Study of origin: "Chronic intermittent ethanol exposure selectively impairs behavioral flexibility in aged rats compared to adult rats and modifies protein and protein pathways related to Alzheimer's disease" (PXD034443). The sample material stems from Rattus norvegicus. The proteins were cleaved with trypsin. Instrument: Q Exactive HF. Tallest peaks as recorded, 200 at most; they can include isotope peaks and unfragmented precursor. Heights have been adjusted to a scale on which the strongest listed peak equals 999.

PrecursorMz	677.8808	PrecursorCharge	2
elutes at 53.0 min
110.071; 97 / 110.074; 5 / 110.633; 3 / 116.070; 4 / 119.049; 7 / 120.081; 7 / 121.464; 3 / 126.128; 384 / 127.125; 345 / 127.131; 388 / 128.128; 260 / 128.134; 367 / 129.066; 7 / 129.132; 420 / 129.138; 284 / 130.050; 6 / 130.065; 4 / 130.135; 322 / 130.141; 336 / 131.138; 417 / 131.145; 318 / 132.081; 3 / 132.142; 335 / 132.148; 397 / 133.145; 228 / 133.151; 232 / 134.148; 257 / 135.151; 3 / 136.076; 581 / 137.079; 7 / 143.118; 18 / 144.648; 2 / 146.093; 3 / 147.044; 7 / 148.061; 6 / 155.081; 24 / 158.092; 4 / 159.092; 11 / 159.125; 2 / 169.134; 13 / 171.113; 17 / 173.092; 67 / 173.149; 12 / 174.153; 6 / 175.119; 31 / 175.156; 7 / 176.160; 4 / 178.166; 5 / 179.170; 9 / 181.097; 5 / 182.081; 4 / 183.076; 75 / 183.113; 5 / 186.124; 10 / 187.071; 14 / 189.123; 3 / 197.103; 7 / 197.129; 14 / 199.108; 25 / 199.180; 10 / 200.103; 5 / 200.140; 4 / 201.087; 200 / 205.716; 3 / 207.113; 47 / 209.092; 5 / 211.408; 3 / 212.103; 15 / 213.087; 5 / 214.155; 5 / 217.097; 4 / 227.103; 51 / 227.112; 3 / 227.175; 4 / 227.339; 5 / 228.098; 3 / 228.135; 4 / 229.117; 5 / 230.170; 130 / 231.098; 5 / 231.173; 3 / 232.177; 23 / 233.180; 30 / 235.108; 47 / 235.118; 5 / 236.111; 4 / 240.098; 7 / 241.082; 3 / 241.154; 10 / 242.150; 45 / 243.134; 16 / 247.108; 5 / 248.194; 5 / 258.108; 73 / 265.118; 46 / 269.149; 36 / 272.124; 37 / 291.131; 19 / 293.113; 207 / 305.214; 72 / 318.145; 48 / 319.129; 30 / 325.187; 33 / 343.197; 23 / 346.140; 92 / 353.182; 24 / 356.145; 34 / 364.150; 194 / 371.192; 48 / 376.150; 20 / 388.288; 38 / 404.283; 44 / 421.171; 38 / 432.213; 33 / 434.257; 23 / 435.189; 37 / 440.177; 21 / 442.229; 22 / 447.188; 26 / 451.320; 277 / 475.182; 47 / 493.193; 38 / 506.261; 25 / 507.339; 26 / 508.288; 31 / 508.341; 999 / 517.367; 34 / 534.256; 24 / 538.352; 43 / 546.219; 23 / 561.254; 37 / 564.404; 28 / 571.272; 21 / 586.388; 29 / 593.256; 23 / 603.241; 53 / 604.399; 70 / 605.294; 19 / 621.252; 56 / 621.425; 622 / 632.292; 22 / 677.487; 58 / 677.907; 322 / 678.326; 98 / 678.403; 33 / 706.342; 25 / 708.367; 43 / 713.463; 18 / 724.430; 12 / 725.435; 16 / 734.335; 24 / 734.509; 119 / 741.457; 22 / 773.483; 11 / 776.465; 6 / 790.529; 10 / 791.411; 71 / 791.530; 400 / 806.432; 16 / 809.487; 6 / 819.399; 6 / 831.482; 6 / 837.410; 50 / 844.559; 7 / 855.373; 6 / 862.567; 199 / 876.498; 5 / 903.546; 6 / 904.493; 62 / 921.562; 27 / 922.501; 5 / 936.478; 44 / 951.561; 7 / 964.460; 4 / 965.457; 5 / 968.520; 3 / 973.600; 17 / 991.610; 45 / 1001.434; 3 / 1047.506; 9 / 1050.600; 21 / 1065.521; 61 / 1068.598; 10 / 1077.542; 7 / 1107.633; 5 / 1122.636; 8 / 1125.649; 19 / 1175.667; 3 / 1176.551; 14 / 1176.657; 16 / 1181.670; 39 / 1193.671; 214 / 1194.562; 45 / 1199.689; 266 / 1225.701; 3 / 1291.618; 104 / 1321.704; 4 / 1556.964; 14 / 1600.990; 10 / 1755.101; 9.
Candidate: EAYEAGLIGK[+304.2071] [confident, 99%]
Modified residues: a TMTpro tag on K10 | Chemical formula: C55[13C]7H100N12[15N]2O19 | Mass error: +0.4 ppm | Protein: NADH dehydrogenase [ubiquinone] flavoprotein 1, mitochondrial (Ndufv1, A0A8I6ALF5) | Residues: 175-184
Interpreted peaks: [(126.128, "tag reporter"), (127.125, "tag reporter"), (127.131, "tag reporter"), (128.128, "tag reporter"), (128.134, "tag reporter"), (129.066, "int. AG"), (129.132, "tag reporter"), (129.138, "tag reporter"), (130.135, "tag reporter"), (130.141, "tag reporter"), (131.138, "tag reporter"), (131.145, "tag reporter"), (132.142, "tag reporter"), (132.148, "tag reporter"), (133.145, "tag reporter"), (133.151, "tag reporter"), (134.148, "tag reporter"), (135.151, "tag reporter"), (136.076, "Imm-Y"), (137.079, "Imm-Y isotope"), (143.118, "int. GL-CO"), (171.113, "int. GL"), (173.092, "a2"), (183.076, "b2-H2O"), (199.180, "int. LI-CO"), (201.087, "b2"), (207.113, "int. AY-CO"), (227.175, "int. LI"), (235.108, "int. AY"), (236.111, "int. AY isotope"), (240.098, "int. EAG-H2O"), (242.150, "int. AGL"), (258.108, "int. EAG"), (265.118, "int. YE-CO"), (293.113, "int. YE"), (305.214, "intact tag"), (346.140, "b3-H2O"), (364.150, "b3"), (371.192, "int. EAGL"), (421.171, "int. YEAG"), (435.189, "int. AYEA"), (451.320, "y1"), (475.182, "b4-H2O"), (493.193, "b4"), (508.341, "y2"), (546.219, "b5-H2O"), (593.256, "a6"), (603.241, "b6-H2O"), (604.399, "y3-NH3"), (621.252, "b6"), (621.425, "y3"), (706.342, "a7"), (734.335, "b7"), (734.509, "y4"), (791.530, "y5"), (862.567, "y6"), (973.600, "y7-H2O"), (991.610, "y7"), (1225.701, "y9")]